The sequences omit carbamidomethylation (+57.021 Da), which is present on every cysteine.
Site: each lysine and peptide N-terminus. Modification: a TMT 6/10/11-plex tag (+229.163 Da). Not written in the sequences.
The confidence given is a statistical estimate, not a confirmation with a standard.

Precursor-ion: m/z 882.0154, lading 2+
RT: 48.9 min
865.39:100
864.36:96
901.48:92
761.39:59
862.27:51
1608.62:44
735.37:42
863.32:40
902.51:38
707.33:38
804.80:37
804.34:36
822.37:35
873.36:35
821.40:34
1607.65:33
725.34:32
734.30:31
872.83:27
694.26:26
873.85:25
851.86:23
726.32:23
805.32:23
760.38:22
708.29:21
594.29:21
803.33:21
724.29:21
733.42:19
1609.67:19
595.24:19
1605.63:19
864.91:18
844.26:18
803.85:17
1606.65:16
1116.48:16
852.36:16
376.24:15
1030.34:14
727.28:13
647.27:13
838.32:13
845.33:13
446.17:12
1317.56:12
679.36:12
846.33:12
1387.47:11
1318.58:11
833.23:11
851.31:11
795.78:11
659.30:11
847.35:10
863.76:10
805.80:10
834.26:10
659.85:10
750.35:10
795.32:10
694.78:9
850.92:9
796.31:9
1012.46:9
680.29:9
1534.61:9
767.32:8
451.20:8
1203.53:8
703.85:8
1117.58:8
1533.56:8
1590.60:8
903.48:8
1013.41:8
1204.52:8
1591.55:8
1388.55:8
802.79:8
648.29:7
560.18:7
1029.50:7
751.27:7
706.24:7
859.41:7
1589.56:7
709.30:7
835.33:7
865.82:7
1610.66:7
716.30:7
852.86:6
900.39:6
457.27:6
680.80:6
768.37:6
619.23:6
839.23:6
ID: SENSSQPAKK
How sure: 99%
Theoretical neutral mass: 1762.0193 Da; Mass error: -1.8 ppm; Matched intensity: 27%; Bonds covered: 8 of 9; Protein match: 28S rRNA (cytosine(4447)-C(5))-methyltransferase (NOP2, P46087); Organism: Homo sapiens; Order not fixed by the main ion series: S1-E2
Annotation:
| m/z | ion |
|---|---|
| 376.24 | y1+ |
| 446.17 | b2+ |
| 560.18 | b3+ |
| 619.23 | a4+ |
| 647.27 | b4+ |
| 659.30 | y8++ |
| 706.24 | a5+ |
| 733.42 | y2+ |
| 734.30 | b5+ |
| 804.34 | y3+ |
| 844.26 | b6-H2O+ |
| 862.27 | b6+ |
| 873.36 | parent-H2O++ |
| 901.48 | y4+ |
| 902.51 | y4+ 13C |
| 1012.46 | b8-H2O+ or y5-NH3+ |
| 1029.50 | y5+ |
| 1030.34 | b8+ |
| 1116.48 | y6+ |
| 1117.58 | y6+ 13C |
| 1203.53 | y7+ |
| 1204.52 | y7+ 13C |
| 1317.56 | y8+ |
| 1318.58 | y8+ 13C |
| 1387.47 | b9+ |
| 1388.55 | b9+ 13C |

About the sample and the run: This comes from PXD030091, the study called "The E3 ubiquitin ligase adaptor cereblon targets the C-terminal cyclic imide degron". The study covers Homo sapiens and Bos taurus. Sample conditions: strain: MM.1S; material: cells. Digested with trypsin. Tandem mass spectra were obtained on Orbitrap Fusion Lumos by means of CID fragmentation. The fragment scans are low resolution (about ±0.5 m/z).